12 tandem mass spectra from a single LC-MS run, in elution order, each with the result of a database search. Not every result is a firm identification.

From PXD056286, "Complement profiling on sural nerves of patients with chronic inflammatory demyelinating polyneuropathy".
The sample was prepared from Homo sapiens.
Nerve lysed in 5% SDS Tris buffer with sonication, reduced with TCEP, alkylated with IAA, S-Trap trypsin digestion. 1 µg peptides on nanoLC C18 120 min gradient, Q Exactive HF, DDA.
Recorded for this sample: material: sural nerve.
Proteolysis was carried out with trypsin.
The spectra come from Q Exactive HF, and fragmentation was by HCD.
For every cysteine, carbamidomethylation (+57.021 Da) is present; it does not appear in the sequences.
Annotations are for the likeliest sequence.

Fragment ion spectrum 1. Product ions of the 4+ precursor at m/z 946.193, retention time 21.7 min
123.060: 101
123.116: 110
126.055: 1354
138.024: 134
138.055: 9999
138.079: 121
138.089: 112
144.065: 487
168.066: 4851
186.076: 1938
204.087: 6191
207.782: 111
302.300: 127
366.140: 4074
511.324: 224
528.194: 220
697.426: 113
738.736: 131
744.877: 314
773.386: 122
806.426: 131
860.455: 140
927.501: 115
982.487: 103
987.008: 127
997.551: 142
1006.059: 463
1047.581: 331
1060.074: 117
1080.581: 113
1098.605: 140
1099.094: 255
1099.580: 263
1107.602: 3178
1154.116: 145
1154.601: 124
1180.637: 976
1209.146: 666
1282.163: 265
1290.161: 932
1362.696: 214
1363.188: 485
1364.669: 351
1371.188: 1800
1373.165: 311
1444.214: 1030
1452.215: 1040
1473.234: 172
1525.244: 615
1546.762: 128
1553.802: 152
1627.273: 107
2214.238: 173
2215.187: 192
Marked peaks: no assignments
Assignment: no peptide assigned

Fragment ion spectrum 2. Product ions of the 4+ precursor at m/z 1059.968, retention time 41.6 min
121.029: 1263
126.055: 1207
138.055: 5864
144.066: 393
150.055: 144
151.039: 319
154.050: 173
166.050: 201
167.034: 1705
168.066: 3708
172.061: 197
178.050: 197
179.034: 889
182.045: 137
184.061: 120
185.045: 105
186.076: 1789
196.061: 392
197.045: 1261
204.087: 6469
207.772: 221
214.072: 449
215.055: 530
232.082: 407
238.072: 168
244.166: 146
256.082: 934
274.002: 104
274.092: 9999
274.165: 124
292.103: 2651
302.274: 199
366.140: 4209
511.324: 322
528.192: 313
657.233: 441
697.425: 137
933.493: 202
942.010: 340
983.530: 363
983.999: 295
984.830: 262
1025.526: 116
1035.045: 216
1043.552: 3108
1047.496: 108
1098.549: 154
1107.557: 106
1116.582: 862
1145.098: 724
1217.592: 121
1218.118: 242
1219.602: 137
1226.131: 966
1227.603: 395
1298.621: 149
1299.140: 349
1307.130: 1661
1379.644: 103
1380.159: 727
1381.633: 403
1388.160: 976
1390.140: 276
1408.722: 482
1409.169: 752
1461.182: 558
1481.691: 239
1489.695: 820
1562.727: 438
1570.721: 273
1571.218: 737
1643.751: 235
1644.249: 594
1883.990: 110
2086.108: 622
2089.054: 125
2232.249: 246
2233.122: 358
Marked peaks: no assignments
Assignment: none found

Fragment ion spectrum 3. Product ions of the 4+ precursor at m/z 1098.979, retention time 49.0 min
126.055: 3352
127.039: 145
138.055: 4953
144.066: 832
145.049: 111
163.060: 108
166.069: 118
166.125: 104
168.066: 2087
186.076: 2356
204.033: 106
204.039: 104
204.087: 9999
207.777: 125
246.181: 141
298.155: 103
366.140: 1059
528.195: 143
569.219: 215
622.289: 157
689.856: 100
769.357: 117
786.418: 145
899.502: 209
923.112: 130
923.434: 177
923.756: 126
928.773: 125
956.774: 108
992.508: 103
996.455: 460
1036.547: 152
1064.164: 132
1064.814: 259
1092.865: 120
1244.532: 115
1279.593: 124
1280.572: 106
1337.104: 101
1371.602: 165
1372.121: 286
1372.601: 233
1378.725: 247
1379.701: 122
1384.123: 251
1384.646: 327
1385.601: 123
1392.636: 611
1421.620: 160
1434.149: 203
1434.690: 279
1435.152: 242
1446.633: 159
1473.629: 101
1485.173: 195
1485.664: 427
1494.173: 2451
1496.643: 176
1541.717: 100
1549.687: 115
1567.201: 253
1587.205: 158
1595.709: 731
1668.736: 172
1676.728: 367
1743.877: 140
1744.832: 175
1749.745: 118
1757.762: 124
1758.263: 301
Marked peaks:
m/z 246.181: y2 +VK
m/z 622.289: y5 +TCD
m/z 769.357: y6 +F
m/z 786.418: b7
m/z 899.502: b8 +I
m/z 1036.547: b9 +H
m/z 1378.725: b12 +NLD
m/z 689.856: b12^2
m/z 298.155: b2-NH3
m/z 138.055: oxonium HexNAc fragment
m/z 144.066: oxonium HexNAc fragment
m/z 168.066: oxonium HexNAc-2H2O
m/z 186.076: oxonium HexNAc-H2O
m/z 204.087: oxonium HexNAc
m/z 366.140: oxonium HexHexNAc
m/z 528.195: oxonium Hex2HexNAc
m/z 928.773: Y0^3
m/z 996.455: Y1^3
m/z 1064.164: Y2^3
m/z 1392.636: Y0^2
m/z 1494.173: Y1^2
m/z 1567.201: Y1+Fuc^2
m/z 1757.762: Y4^2
m/z 1758.263: Y4^2 iso1
Assignment: WKDGSIVIHNLDYSDN[+1606.5867]GTFTCDVK selected as M+2
Chance of being right: 0.90
Elemental formula: C184H284N36O85S; Protein: Myelin protein P0 (MPZ, P25189); Position in protein: 107-130; Taxon: Homo sapiens; Residues the ladder does not order: W1-V7, N10-D12, Y13-T18, T20-D22, V23-K24

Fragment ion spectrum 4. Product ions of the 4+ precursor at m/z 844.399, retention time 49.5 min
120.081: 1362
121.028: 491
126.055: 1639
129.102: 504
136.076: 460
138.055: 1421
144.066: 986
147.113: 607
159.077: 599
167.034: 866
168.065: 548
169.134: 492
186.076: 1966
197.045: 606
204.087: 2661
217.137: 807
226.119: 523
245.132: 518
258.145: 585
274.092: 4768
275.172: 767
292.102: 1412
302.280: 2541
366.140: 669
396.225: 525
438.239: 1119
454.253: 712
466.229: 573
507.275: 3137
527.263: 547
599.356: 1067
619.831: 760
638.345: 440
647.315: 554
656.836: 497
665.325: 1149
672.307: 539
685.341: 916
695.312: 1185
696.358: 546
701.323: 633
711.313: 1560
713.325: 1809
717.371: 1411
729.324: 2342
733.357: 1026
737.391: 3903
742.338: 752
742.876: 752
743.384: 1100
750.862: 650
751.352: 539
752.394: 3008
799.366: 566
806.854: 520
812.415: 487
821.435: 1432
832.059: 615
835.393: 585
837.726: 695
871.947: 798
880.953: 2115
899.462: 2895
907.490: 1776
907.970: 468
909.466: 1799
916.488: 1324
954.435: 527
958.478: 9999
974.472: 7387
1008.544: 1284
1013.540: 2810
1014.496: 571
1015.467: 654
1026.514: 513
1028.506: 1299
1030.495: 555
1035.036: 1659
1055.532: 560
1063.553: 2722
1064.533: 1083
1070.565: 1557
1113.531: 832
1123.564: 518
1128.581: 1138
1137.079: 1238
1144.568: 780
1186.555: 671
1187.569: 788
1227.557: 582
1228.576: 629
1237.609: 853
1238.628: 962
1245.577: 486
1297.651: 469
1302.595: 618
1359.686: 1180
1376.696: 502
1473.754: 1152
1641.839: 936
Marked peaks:
m/z 147.113: y1 +K
m/z 907.490: y8
m/z 454.253: y8^2
m/z 1008.544: y9 +T
m/z 1123.564: y10 +D
m/z 1376.696: y13 +PGV
m/z 1473.754: y14 +P
m/z 737.391: y14^2
m/z 1641.839: y16 +PA
m/z 821.435: y16^2
m/z 871.947: y17^2 +T
m/z 1035.036: y21^2
m/z 1063.553: y22^2 +G
m/z 1137.079: y23^2 +F
m/z 1237.609: y25^2 +NS
m/z 245.132: b2 +IM
m/z 1245.577: b13
m/z 129.102: y1-H2O
m/z 258.145: y2-H2O
m/z 696.358: y6-NH3
m/z 1359.686: y13-NH3
m/z 812.415: y16-H2O^2
m/z 1026.514: y21-NH3^2
m/z 1128.581: y23-NH3^2
m/z 1228.576: b13-NH3
m/z 217.137: a2
m/z 138.055: oxonium HexNAc fragment
m/z 144.066: oxonium HexNAc fragment
m/z 168.065: oxonium HexNAc-2H2O
m/z 186.076: oxonium HexNAc-H2O
m/z 204.087: oxonium HexNAc
m/z 274.092: oxonium NeuAc-H2O
m/z 292.102: oxonium NeuAc
m/z 366.140: oxonium HexHexNAc
m/z 974.472: Y1^3
m/z 159.077: int SA
m/z 466.229: int PPGVD
m/z 120.081: imm F
Assignment: IMNSFGPSAATPAPPGVDTPPPSRPEK and O-linked sugar of composition HexNAc1Hex1NeuAc1 (+656.228 Da), position not fixed by the fragments
Chance of being right: 0.90

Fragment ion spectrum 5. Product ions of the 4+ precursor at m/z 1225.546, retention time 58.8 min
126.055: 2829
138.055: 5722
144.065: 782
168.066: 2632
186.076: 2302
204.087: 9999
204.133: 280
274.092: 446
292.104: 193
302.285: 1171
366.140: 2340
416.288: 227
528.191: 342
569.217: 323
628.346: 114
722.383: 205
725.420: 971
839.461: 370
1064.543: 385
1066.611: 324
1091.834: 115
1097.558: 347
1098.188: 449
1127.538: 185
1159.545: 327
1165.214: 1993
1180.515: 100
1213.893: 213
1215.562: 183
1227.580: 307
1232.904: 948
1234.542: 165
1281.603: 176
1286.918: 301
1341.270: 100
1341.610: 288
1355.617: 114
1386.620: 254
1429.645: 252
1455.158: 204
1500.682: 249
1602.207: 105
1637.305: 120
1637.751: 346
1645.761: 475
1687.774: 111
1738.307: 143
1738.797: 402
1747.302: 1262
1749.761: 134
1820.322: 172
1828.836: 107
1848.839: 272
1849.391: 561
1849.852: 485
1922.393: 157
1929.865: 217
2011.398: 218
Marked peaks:
m/z 204.133: y2 +GK
m/z 416.288: y4 +IV
m/z 725.420: y7 +PPD
m/z 839.461: y8 +N
m/z 1066.611: y10 +VK
m/z 722.383: b7
m/z 1064.543: b10 +NLD
m/z 1227.580: b11 +Y
m/z 1429.645: b13 +SD
m/z 1848.839: b17
m/z 138.055: oxonium HexNAc fragment
m/z 144.065: oxonium HexNAc fragment
m/z 168.066: oxonium HexNAc-2H2O
m/z 186.076: oxonium HexNAc-H2O
m/z 204.087: oxonium HexNAc
m/z 366.140: oxonium HexHexNAc
m/z 528.191: oxonium Hex2HexNAc
m/z 1165.214: Y1^3
m/z 1213.893: Y1+Fuc^3
m/z 1232.904: Y2^3
m/z 1281.603: Y2+Fuc^3
m/z 1286.918: Y3^3
m/z 1645.761: Y0^2
m/z 1747.302: Y1^2
m/z 1820.322: Y1+Fuc^2
m/z 1929.865: Y3^2
m/z 1849.852: b17 iso1
Assignment: DGSIVIHNLDYSDNGTFTCDVKNPPDIVGK carrying about 1607 Da of N-glycan of unsettled composition, taking the precursor as the M+2 isotope peak
Chance of being right: 0.90

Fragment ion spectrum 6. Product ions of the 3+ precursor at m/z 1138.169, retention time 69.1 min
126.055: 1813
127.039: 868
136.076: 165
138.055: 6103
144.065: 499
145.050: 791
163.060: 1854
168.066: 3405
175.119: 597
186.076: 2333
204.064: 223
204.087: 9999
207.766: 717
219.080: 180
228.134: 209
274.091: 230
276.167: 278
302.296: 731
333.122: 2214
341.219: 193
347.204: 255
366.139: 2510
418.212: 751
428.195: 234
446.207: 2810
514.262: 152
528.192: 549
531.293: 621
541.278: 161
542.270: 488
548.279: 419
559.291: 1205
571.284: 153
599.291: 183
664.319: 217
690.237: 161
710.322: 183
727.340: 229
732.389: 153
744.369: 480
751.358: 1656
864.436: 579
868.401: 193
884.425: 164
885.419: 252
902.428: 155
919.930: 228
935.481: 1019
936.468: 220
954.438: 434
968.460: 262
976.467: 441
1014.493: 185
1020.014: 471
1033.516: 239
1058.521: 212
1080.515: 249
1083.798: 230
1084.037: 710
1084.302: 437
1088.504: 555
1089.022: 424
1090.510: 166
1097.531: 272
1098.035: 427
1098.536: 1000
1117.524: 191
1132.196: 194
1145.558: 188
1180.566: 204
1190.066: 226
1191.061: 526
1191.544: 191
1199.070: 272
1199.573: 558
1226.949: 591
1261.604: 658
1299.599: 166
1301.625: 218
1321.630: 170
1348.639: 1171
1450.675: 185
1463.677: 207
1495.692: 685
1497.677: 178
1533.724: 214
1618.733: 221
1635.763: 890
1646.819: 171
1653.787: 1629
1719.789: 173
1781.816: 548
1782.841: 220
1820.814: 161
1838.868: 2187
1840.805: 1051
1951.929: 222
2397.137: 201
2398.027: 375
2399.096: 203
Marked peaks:
m/z 175.119: y1 +R
m/z 276.167: y2 +T
m/z 347.204: y3 +A
m/z 548.279: y5 +SN
m/z 732.389: y7 +AI
m/z 1058.521: y9 +YY
m/z 1145.558: y10 +S
m/z 1450.675: y13 +GTF
m/z 1635.763: y15 +GQ
m/z 219.080: b2 +SM
m/z 333.122: b3 +N
m/z 446.207: b4 +L
m/z 559.291: b5 +I
m/z 744.369: b7 +GQ
m/z 902.428: b9 +GT
m/z 1299.599: b12 +FSY
m/z 1533.724: b14 +YA
m/z 1618.733: y15-NH3
m/z 428.195: b4-H2O
m/z 541.278: b5-H2O
m/z 542.270: b5-NH3
m/z 599.291: b6-NH3
m/z 727.340: b7-NH3
m/z 884.425: b9-H2O
m/z 885.419: b9-NH3
m/z 418.212: a4
m/z 531.293: a5
m/z 138.055: oxonium HexNAc fragment
m/z 144.065: oxonium HexNAc fragment
m/z 168.066: oxonium HexNAc-2H2O
m/z 186.076: oxonium HexNAc-H2O
m/z 204.087: oxonium HexNAc
m/z 366.139: oxonium HexHexNAc
m/z 528.192: oxonium Hex2HexNAc
m/z 1097.531: Y0^2
m/z 1199.070: Y1^2
m/z 2397.137: Y1
m/z 228.134: int NL
m/z 341.219: int NLI
m/z 136.076: imm Y
m/z 1098.035: Y0^2 iso1
m/z 1098.536: Y0^2 iso2
m/z 1199.573: Y1^2 iso1
Assignment: SMNLIGQGTFSYYAISN[+1216.4229]ATR selected as M+2
Chance of being right: 0.90
Elemental formula: C142H224N28O66S; Protein: Collagen alpha-1(XXVIII) chain (COL28A1, Q2UY09); Position in protein: 123-142; Taxon: Homo sapiens; Residues the ladder does not order: S1-M2, G6-Q7, G8-T9, S16-N17

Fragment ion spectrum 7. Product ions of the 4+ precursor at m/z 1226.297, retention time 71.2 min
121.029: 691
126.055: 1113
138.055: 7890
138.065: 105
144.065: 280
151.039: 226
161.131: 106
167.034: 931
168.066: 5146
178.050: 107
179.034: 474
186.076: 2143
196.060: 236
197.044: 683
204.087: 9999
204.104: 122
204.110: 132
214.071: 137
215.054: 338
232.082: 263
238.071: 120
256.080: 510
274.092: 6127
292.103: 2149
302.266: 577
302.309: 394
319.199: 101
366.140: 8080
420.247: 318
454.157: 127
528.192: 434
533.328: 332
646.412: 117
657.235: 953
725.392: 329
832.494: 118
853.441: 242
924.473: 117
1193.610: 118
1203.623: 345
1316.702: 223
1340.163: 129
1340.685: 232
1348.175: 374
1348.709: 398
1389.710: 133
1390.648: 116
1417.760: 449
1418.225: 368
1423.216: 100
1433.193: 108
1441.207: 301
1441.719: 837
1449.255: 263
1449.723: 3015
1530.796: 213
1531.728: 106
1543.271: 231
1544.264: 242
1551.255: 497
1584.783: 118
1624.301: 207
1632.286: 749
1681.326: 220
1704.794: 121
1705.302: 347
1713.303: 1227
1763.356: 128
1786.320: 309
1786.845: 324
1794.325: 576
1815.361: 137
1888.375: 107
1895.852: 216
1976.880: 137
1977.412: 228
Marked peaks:
m/z 319.199: y3 +TAK
m/z 420.247: y4 +T
m/z 533.328: y5 +L
m/z 646.412: y6 +L
m/z 832.494: y7 +W
m/z 1203.623: y10 +NEQ
m/z 1316.702: y11 +I
m/z 924.473: b17^2
m/z 138.055: oxonium HexNAc fragment
m/z 144.065: oxonium HexNAc fragment
m/z 168.066: oxonium HexNAc-2H2O
m/z 186.076: oxonium HexNAc-H2O
m/z 204.087: oxonium HexNAc
m/z 366.140: oxonium HexHexNAc
m/z 528.192: oxonium Hex2HexNAc
m/z 1441.719: Y1^2
m/z 1543.271: Y2^2
m/z 1624.301: Y3^2
m/z 1705.302: Y4^2
Assignment: MVSHHNLTTGATLINEQWLLTTAK carrying about 2223 Da of N-glycan of unsettled composition
Chance of being right: 0.90

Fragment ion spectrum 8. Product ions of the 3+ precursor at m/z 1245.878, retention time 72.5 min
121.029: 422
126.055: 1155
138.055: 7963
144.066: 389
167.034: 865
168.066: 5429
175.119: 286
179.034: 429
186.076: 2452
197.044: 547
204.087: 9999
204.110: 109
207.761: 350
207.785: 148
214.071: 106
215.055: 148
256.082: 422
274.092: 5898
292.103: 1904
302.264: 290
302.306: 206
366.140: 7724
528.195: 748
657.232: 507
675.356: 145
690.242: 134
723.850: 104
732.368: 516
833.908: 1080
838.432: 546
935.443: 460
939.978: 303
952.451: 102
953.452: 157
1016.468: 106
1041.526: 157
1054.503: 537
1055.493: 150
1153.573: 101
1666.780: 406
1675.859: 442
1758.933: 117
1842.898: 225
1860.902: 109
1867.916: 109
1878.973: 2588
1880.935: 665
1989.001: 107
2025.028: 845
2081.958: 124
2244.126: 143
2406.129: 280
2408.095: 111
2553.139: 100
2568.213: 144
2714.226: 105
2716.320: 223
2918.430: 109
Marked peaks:
m/z 175.119: y1 +R
m/z 675.356: y5
m/z 838.432: y6 +Y
m/z 953.452: y7 +D
m/z 1054.503: y8 +T
m/z 1153.573: y9 +V
m/z 732.368: y12^2 +PVN
m/z 935.443: y7-H2O
m/z 723.850: y12-NH3^2
m/z 138.055: oxonium HexNAc fragment
m/z 144.066: oxonium HexNAc fragment
m/z 168.066: oxonium HexNAc-2H2O
m/z 186.076: oxonium HexNAc-H2O
m/z 204.087: oxonium HexNAc
m/z 274.092: oxonium NeuAc-H2O
m/z 292.103: oxonium NeuAc
m/z 366.140: oxonium HexHexNAc
m/z 528.195: oxonium Hex2HexNAc
m/z 657.232: oxonium HexHexNAcNeuAc
m/z 939.978: Y1^2
m/z 1041.526: Y2^2
m/z 1675.859: Y0
m/z 1878.973: Y1
m/z 2025.028: Y1+Fuc
m/z 2244.126: Y3
m/z 2406.129: Y4
m/z 2568.213: Y5
Assignment: VLPVN[+2059.7349]VTDYCQLVR
Chance of being right: 0.90
Elemental formula: C153H251N25O79S; Protein: Fibrillin-1 (FBN1, P35555); Position in protein: 444-457; Taxon: Homo sapiens; Residues the ladder does not order: V1-L2, P3-N5, C10-V13

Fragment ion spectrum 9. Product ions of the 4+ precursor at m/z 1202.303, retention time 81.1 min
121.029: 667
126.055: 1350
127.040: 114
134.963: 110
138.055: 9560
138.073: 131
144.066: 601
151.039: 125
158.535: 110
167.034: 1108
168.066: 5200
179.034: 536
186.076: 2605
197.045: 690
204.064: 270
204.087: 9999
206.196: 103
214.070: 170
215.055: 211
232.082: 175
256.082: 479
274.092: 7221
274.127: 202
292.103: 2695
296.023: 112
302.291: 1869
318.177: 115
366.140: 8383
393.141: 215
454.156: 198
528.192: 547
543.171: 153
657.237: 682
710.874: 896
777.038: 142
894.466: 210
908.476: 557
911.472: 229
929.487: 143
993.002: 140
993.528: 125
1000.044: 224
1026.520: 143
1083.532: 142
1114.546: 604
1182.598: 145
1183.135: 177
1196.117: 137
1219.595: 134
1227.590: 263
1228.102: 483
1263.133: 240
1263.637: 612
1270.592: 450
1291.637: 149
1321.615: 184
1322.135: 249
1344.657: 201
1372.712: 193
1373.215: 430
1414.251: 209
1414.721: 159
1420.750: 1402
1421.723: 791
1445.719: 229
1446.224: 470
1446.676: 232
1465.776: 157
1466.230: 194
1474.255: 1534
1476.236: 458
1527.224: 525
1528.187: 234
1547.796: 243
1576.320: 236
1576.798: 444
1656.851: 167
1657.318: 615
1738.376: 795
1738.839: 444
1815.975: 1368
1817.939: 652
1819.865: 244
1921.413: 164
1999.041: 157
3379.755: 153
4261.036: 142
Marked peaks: no assignments
Assignment: no peptide assigned

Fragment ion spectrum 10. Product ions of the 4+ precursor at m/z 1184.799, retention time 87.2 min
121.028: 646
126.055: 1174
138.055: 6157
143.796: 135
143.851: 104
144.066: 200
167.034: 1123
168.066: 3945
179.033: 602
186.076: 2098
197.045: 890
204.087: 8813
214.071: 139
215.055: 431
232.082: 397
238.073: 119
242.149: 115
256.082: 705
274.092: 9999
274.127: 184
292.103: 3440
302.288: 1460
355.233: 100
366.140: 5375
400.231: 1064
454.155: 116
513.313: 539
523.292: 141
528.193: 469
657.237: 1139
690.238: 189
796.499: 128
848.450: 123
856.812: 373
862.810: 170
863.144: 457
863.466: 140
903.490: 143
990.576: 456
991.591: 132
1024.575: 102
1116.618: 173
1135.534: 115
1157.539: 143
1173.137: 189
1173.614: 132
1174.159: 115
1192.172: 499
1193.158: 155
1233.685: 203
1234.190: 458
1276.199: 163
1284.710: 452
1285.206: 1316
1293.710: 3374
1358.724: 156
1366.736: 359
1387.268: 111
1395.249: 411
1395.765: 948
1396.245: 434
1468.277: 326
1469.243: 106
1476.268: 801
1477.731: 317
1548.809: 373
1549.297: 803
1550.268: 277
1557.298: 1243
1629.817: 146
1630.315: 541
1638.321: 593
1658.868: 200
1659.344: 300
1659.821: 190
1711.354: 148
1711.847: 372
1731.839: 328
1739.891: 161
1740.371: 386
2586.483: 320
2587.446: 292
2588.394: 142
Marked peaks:
m/z 400.231: y4
m/z 513.313: y5 +L
m/z 796.499: y8 +ALV
m/z 990.576: y10 +GH
m/z 242.149: b2 +QL
m/z 355.233: b3 +I
m/z 1658.868: b16
m/z 523.292: b5-NH3
m/z 138.055: oxonium HexNAc fragment
m/z 144.066: oxonium HexNAc fragment
m/z 168.066: oxonium HexNAc-2H2O
m/z 186.076: oxonium HexNAc-H2O
m/z 204.087: oxonium HexNAc
m/z 274.092: oxonium NeuAc-H2O
m/z 292.103: oxonium NeuAc
m/z 366.140: oxonium HexHexNAc
m/z 528.193: oxonium Hex2HexNAc
m/z 657.237: oxonium HexHexNAcNeuAc
m/z 862.810: Y1^3
m/z 1192.172: Y0^2
m/z 1293.710: Y1^2
m/z 1366.736: Y1+Fuc^2
m/z 1395.249: Y2^2
m/z 1468.277: Y2+Fuc^2
m/z 1476.268: Y3^2
m/z 1557.298: Y4^2
m/z 1638.321: Y5^2
m/z 863.144: Y1^3 iso1
Assignment: QLINALQIN[+2350.8304]NTAVGHALVLPAGR selected as M+2
Chance of being right: 0.90
Elemental formula: C195H325N39O95; Protein: Collagen alpha-3(VI) chain (COL6A3, P12111); Position in protein: 2550-2572; Taxon: Homo sapiens; Residues the ladder does not order: Q1-L2, N4-V13, G14-H15, L17-V18, P20-R23

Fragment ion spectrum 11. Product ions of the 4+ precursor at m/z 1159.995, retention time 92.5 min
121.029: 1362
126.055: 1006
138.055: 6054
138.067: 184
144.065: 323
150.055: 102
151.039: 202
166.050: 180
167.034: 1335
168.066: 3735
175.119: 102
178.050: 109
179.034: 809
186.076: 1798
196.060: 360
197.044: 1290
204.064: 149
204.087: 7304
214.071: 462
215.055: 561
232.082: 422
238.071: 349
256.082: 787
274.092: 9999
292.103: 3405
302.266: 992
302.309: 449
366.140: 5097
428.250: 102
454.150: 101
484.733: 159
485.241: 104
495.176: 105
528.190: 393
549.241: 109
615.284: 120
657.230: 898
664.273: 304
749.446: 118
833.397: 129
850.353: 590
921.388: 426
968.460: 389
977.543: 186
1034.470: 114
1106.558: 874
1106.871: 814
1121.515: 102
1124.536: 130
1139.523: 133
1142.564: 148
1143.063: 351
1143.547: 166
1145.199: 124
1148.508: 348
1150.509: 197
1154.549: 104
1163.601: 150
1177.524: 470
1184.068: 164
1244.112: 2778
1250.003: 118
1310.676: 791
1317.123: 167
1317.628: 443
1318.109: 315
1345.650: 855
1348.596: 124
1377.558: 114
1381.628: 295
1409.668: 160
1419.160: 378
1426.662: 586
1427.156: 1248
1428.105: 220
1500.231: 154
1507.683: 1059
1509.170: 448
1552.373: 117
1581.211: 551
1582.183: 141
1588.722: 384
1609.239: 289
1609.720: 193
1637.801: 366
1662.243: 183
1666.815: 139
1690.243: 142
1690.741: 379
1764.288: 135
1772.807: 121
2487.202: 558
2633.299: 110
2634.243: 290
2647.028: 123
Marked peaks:
m/z 175.119: y1 +R
m/z 1121.515: y10
m/z 428.250: b4
m/z 977.543: b9
m/z 1163.601: b11 +EG
m/z 1310.676: b12 +F
m/z 1637.801: b15 +PTE
m/z 968.460: b18^2 +PNS
m/z 1034.470: y19-NH3^2
m/z 138.055: oxonium HexNAc fragment
m/z 144.065: oxonium HexNAc fragment
m/z 168.066: oxonium HexNAc-2H2O
m/z 186.076: oxonium HexNAc-H2O
m/z 204.087: oxonium HexNAc
m/z 274.092: oxonium NeuAc-H2O
m/z 292.103: oxonium NeuAc
m/z 366.140: oxonium HexHexNAc
m/z 528.190: oxonium Hex2HexNAc
m/z 657.230: oxonium HexHexNAcNeuAc
m/z 1142.564: Y0^2
m/z 1244.112: Y1^2
m/z 1317.123: Y1+Fuc^2
m/z 1345.650: Y2^2
m/z 1426.662: Y3^2
m/z 1507.683: Y4^2
m/z 1588.722: Y5^2
m/z 2487.202: Y1
m/z 1143.063: Y0^2 iso1
m/z 1317.628: Y1+Fuc^2 iso1
m/z 1427.156: Y3^2 iso1
Assignment: AKLDAFFALEGFPTEPN[+2350.8304]SSSR selected as M+2
Chance of being right: 0.90
Elemental formula: C193H300N32O98; Protein: Extracellular superoxide dismutase [Cu-Zn] (SOD3, P08294); Position in protein: 91-111; Taxon: Homo sapiens; Residues the ladder does not order: A1-D4, A5-L9, E10-G11, P13-E15, P16-S18

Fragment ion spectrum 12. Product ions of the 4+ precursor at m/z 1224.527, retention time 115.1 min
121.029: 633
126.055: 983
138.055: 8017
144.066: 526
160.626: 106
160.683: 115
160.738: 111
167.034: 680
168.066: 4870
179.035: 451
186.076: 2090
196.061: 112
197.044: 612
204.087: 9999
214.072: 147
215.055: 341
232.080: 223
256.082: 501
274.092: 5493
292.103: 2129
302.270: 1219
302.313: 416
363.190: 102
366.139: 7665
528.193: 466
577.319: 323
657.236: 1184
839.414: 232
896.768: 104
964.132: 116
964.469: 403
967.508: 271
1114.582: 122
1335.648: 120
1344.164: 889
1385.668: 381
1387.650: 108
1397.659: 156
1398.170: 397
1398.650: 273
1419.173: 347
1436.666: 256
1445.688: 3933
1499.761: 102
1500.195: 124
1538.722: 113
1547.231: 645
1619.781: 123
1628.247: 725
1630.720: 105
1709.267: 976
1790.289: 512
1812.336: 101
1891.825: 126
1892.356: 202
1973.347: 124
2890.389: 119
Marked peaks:
m/z 363.190: y3 +SEK
m/z 577.319: y5 +TI
m/z 839.414: y7 +FD
m/z 967.508: y8 +K
m/z 1114.582: y9 +F
m/z 138.055: oxonium HexNAc fragment
m/z 144.066: oxonium HexNAc fragment
m/z 168.066: oxonium HexNAc-2H2O
m/z 186.076: oxonium HexNAc-H2O
m/z 204.087: oxonium HexNAc
m/z 274.092: oxonium NeuAc-H2O
m/z 292.103: oxonium NeuAc
m/z 366.139: oxonium HexHexNAc
m/z 528.193: oxonium Hex2HexNAc
m/z 657.236: oxonium HexHexNAcNeuAc
m/z 964.132: Y1^3
m/z 1344.164: Y0^2
m/z 1445.688: Y1^2
m/z 1547.231: Y2^2
m/z 1628.247: Y3^2
m/z 2890.389: Y1
Assignment: LGACNDTLQQLMEVFKFDTISEK, glycosylated (about 2206 Da of glycan, composition uncertain), taking the precursor as the M+2 isotope peak
Chance of being right: 0.90